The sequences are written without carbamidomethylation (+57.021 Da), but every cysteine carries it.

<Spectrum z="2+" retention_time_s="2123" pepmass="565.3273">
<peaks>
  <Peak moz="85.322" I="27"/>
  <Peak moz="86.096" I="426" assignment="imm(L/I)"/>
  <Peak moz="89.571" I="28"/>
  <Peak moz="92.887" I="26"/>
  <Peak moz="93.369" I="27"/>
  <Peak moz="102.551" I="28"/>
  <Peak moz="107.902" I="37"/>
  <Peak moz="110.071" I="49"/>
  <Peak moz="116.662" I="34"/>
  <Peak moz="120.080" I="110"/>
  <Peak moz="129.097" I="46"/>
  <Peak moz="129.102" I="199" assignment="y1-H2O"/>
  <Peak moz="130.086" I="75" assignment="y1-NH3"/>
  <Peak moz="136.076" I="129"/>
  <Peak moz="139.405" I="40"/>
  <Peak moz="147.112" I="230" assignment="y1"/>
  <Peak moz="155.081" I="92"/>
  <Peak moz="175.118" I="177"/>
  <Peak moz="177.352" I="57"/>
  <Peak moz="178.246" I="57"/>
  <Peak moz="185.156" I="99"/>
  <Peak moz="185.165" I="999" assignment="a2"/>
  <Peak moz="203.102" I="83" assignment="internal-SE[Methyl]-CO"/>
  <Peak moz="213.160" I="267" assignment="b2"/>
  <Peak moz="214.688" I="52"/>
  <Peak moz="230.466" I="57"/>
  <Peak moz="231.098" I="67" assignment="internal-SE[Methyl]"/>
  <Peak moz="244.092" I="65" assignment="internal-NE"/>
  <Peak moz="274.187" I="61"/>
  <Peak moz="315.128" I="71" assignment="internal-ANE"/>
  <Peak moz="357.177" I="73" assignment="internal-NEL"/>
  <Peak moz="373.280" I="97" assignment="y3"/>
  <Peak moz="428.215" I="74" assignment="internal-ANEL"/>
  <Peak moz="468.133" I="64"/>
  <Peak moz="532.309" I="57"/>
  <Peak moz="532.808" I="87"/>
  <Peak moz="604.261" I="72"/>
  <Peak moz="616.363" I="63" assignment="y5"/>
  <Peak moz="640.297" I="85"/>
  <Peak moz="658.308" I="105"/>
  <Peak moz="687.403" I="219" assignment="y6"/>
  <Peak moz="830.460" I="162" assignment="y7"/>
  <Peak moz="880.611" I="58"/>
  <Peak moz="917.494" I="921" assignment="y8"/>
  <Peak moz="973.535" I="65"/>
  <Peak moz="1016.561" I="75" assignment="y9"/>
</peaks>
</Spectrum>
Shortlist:
* LVSE[Methyl]ANELIK (confidence 0.90)
Modified residues: methylation on E4
Elemental formula: C50H88N12O17
Calculated monoisotopic mass: 1128.6390 Da
Precursor error: +0.9 ppm
Explained intensity: 70%
Bonds covered: 7 of 9
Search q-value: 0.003
Stretches of unproven order: N6-E7

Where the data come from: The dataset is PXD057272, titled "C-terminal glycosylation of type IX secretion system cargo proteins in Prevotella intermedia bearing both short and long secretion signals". In terms of species, the sample is from Prevotella intermedia ATCC 25611 = DSM 20706. The sample: strain: ATCC 25611; medium: brain-heart infusion and tryptic soy broth with hemin, vitamin K and cysteine; time: 24 h growth. Protease for the digest: trypsin. Acquisition was done on Orbitrap Fusion Lumos.